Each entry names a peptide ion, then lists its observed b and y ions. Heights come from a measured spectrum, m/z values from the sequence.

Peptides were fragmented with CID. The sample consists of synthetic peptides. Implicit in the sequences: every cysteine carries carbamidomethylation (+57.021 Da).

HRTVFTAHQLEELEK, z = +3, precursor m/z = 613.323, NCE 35
198.111 2 b(3)^2
259.645 4 y(4)^2
276.155 9 y(2)
294.167 6 b(2)
324.166 2 y(5)^2
371.703 13 b(6)^2
380.708 4 y(6)^2
389.239 19 y(3)
395.215 6 b(3)
407.222 17 b(7)^2
444.737 11 y(7)^2
475.751 51 b(8)^2
494.283 15 b(4)
513.267 89 y(8)^2
518.282 40 y(4)
539.781 100 b(9)^2
548.785 32 y(9)^2
596.323 89 b(10)^2
599.309 32 y(10)^2
641.352 13 b(5)
647.325 28 y(5)
660.844 45 b(11)^2
672.843 2 y(11)^2
722.378 4 y(12)^2
725.365 96 b(12)^2
742.399 17 b(6)
760.409 68 y(6)
772.901 19 y(13)^2
781.907 74 b(13)^2
813.437 79 b(7)
846.429 98 b(14)^2
850.952 4 y(14)^2
888.467 53 y(7)
950.495 15 b(8)
1025.526 17 y(8)
1078.554 13 b(9)
1096.563 9 y(9)

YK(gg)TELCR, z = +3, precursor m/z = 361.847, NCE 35
136.074 14 immonium Y
168.078 3 y(2)^2
175.119 10 y(1)
203.608 9 b(2)^2
224.620 12 y(3)^2
254.132 7 b(3)^2
289.142 5 y(4)^2
318.653 38 b(4)^2
335.150 45 y(2)
339.666 64 y(5)^2
375.195 7 b(5)^2
406.208 48 b(2)
448.234 100 y(3)
455.210 6 b(6)^2
460.735 19 y(6)^2
507.256 4 b(3)
577.276 12 y(4)
636.299 5 b(4)
678.324 8 y(5)

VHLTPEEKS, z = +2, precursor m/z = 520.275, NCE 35
234.145 4 y(2)
237.135 54 b(2)
345.669 7 y(6)^2
350.219 37 b(3)
363.187 15 y(3)
403.706 1 b(7)^2
451.266 26 b(4)
467.753 10 b(8)^2
470.740 70 y(8)^2
492.230 5 y(4)
548.319 2 b(5)
589.283 24 y(5)
677.362 27 b(6)
690.330 43 y(6)
803.415 100 y(7)
806.404 32 b(7)
934.499 2 b(8)
940.473 1 y(8)

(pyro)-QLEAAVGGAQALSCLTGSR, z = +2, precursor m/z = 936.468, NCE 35
319.172 22 y(3)
354.166 5 b(3)
420.220 18 y(4)
425.203 21 b(4)
496.240 36 b(5)
533.304 14 y(5)
595.309 26 b(6)
639.317 2 y(13)^2
652.330 9 b(7)
688.851 6 y(14)^2
693.335 40 y(6)
709.352 15 b(8)
724.370 9 y(15)^2
759.888 7 y(16)^2
780.367 100 y(7)
824.410 7 y(17)^2
880.952 3 y(18)^2
893.451 30 y(8)
908.447 25 b(10)
964.488 23 y(9)
979.484 61 b(11)
1092.547 76 y(10)
1163.584 7 y(11)
1179.600 26 b(13)
1220.605 14 y(12)
1277.627 59 y(13)
1339.631 2 b(14)
1376.695 10 y(14)
1447.732 2 y(15)
1452.715 8 b(15)
1553.763 35 b(16)
1610.784 1 b(17)
1697.816 10 b(18)

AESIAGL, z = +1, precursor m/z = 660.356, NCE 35
189.123 1 y(2)
201.087 11 b(2)
260.160 9 y(3)
288.119 12 b(3)
373.245 29 y(4)
401.203 38 b(4)
460.277 43 y(5)
472.240 100 b(5)
529.262 59 b(6)
589.319 22 y(6)

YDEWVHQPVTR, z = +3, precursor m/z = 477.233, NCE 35
236.648 2 y(4)^2
276.167 1 y(2)
279.098 21 b(2)
369.206 19 y(6)^2
408.140 5 b(3)
415.677 2 b(6)^2
418.741 19 y(7)^2
472.288 11 y(4)
511.780 28 y(8)^2
576.301 100 y(9)^2
594.219 4 b(4)
600.346 5 y(5)
633.815 32 y(10)^2
693.288 2 b(5)
737.405 2 y(6)
830.347 2 b(6)